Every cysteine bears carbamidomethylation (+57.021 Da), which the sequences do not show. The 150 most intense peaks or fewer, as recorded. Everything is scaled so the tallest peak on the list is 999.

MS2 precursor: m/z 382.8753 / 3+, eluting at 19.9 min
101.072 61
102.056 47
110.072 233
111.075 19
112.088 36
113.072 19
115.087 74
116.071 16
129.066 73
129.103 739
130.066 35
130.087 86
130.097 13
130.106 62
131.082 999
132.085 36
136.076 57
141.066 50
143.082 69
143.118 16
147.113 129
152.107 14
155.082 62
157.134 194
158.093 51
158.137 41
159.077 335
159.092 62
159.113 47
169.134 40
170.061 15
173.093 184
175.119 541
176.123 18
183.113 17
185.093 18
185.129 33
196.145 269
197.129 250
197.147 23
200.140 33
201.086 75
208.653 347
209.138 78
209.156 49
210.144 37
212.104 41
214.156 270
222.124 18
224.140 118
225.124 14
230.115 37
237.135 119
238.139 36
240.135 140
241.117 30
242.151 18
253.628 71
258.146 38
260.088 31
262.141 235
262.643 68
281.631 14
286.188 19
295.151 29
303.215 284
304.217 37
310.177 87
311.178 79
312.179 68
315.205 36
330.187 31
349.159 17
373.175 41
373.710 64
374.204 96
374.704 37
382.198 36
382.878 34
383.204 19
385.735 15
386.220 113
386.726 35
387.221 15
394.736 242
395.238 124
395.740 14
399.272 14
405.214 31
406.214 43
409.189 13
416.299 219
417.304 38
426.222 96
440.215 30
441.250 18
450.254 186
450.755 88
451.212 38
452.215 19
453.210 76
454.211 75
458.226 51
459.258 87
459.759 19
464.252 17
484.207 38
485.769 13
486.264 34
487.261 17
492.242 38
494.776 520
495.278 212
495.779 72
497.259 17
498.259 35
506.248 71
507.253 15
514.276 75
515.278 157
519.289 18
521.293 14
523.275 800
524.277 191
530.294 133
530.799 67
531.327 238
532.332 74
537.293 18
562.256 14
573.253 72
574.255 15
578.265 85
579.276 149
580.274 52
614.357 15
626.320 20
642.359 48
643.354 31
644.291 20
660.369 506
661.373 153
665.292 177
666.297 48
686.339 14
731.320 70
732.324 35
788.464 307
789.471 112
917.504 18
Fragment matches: 175.119 [y1 +R]; 303.215 [y2 +K]; 416.299 [y3 +I]; 208.653 [y3^2]; 531.327 [y4 +D]; 660.369 [y5 +E]; 788.464 [y6 +K]; 394.736 [y6^2]; 917.504 [y7 +E]; 459.258 [y7^2]; 494.776 [y8^2 +A]; 330.187 [y8^3]; 530.294 [y9^2 +A]; 159.077 [b2 +SA]; 230.115 [b3 +A]; 731.320 [b7]; 158.093 [y1-NH3]; 286.188 [y2-NH3]; 399.272 [y3-NH3]; 200.140 [y3-NH3^2]; 642.359 [y5-H2O]; 385.735 [y6-H2O^2]; 386.220 [y6-NH3^2]; 450.254 [y7-H2O^2]; 485.769 [y8-H2O^2]; 486.264 [y8-NH3^2]; 521.293 [y9-H2O^2]; 141.066 [b2-H2O]; 212.104 [b3-H2O]; 131.082 [a2]; 382.878 [prec^3]; 115.087 [internal AA-CO]; 143.082 [internal AA]; 173.093 [internal AE-CO]; 201.086 [internal AE]; 240.135 [internal EK-H2O]; 258.146 [internal EK]; 373.175 [internal KED]; 458.226 [internal AEKE]; 102.056 [imm(E)]; 112.088 [imm(R-NH3)]; 132.085 [a2 iso1]; 176.123 [y1 iso1]; 209.156 [y3^2 iso1]; 304.217 [y2 iso1]; 386.726 [y6-NH3^2 iso1]; 395.238 [y6^2 iso1]; 395.740 [y6^2 iso2]; 417.304 [y3 iso1]; 450.755 [y7-H2O^2 iso1]; 459.759 [y7^2 iso1]; 495.278 [y8^2 iso1]; 495.779 [y8^2 iso2]; 530.799 [y9^2 iso1]; 532.332 [y4 iso1]; 661.373 [y5 iso1]; 732.324 [b7 iso1]; 789.471 [y6 iso1]
Match: SAAEKEDIKR
How sure: 99%
Calculated mass: 1145.6041 Da; Source protein: Rho guanine nucleotide exchange factor 28 (ARHGEF28, Q8N1W1); Taxon: Homo sapiens; Measured neutral mass: 1145.604 Da; Order not fixed by the main ion series: none

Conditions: Organism(s): Homo sapiens. Conditions of this sample: material: cell line; strain: PEO1. enzyme=trypsin. Which fragmentation method? HCD.